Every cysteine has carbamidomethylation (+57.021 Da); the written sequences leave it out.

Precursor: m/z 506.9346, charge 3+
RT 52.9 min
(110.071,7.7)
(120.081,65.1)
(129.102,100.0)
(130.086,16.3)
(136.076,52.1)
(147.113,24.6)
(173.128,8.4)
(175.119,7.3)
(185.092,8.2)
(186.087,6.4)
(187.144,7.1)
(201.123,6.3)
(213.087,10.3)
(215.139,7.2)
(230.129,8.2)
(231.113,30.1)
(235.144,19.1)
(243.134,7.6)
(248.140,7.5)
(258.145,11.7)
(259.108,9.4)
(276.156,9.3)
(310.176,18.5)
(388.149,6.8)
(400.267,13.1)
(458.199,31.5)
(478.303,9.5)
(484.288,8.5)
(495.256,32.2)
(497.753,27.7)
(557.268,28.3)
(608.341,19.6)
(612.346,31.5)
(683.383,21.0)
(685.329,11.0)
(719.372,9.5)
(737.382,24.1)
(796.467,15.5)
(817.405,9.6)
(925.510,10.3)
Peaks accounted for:
  147.113 y1 +K
  484.288 b6
  683.383 b8 +AQ
  129.102 y1-H2O
  130.086 y1-NH3
  120.081 b3-H2O++
  737.382 b9-NH3
  186.087 int(AGG)
Interpretation: KAGGAVAQAFDQIDK (prob. 60%)

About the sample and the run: Cleaved with trypsin. Instrument: Orbitrap Exploris 480, HCD.